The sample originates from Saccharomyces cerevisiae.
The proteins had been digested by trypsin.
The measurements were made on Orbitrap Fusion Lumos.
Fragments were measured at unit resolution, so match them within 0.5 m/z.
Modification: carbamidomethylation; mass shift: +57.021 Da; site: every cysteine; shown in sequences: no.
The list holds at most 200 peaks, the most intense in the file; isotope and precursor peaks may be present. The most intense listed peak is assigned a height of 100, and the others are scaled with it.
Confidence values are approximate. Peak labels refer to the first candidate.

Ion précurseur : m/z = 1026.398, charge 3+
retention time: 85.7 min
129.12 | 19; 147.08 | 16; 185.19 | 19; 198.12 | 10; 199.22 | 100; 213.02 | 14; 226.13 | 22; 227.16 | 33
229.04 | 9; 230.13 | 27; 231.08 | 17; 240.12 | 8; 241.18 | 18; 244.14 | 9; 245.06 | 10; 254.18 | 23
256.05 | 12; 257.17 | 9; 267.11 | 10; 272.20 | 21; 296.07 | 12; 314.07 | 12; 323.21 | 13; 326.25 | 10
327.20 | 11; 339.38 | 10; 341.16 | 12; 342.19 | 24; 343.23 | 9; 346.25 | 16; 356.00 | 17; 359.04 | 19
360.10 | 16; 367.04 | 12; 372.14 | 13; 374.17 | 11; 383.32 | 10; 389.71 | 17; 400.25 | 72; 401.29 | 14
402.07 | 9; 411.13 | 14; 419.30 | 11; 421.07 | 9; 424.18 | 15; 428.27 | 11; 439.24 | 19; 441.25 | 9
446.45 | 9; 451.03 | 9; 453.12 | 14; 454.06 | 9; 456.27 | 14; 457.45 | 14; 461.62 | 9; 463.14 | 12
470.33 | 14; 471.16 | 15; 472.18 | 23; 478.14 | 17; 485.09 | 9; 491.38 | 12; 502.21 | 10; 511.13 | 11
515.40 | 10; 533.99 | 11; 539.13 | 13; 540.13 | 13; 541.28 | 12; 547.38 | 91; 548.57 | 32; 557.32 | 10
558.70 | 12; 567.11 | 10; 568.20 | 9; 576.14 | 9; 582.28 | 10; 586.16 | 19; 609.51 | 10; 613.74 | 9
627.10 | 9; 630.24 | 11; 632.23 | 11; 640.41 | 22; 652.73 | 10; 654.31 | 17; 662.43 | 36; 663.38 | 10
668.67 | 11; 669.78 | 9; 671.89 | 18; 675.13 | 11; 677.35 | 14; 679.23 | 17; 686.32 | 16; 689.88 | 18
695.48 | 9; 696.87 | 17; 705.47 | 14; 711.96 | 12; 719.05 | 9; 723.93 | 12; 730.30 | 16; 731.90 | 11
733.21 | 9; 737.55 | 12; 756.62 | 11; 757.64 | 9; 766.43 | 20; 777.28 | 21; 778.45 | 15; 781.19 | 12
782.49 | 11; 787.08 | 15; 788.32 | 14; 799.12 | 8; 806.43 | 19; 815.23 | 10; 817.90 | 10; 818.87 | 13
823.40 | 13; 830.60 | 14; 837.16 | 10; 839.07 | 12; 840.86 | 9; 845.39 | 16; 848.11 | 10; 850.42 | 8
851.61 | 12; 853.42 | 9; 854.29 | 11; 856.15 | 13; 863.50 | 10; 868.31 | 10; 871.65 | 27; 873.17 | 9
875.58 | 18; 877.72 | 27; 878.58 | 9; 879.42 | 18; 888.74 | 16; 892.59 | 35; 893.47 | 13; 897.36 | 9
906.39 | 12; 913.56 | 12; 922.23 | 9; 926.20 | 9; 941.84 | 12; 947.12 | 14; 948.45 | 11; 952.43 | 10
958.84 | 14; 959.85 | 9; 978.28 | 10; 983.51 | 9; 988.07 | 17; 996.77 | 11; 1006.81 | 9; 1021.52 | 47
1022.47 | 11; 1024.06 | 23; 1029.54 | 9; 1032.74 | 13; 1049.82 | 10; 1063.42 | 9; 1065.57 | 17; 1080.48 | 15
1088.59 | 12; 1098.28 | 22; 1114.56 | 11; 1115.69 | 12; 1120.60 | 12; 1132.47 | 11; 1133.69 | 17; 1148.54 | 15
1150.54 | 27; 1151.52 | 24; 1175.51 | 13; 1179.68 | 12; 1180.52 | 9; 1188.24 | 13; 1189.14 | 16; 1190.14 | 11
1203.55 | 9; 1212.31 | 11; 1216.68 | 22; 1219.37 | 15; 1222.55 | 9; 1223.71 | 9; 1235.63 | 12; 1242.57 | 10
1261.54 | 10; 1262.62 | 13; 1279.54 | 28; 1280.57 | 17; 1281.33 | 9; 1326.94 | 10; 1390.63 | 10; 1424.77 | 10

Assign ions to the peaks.
147.08  y(1)
199.22  a(2)
227.16  b(2)
342.19  b(3)
400.25  y(3)
401.29  y(3) 13C
439.24  b(4)-NH3
456.27  b(4)
547.38  y(4)
548.57  y(4) 13C
662.43  y(5)
663.38  y(5) 13C
892.59  y(7)
893.47  y(7) 13C
897.36  b(8)-H3PO4
941.84  y(15) 2+
1021.52  y(8)
1022.47  y(8) 13C
1150.54  y(9)
1151.52  y(9) 13C
1279.54  y(10)
1280.57  y(10) 13C
1390.63  y(11)-H2O

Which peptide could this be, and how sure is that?
IIDNEQS[+79.9663]DAEEDDDEEEEDDDFPRK
Estimated confidence: very strong, 99%

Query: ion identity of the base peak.
You are looking at a(2) at m/z 199.22, which corresponds to the first 2 residues (II), charge 1+, minus CO.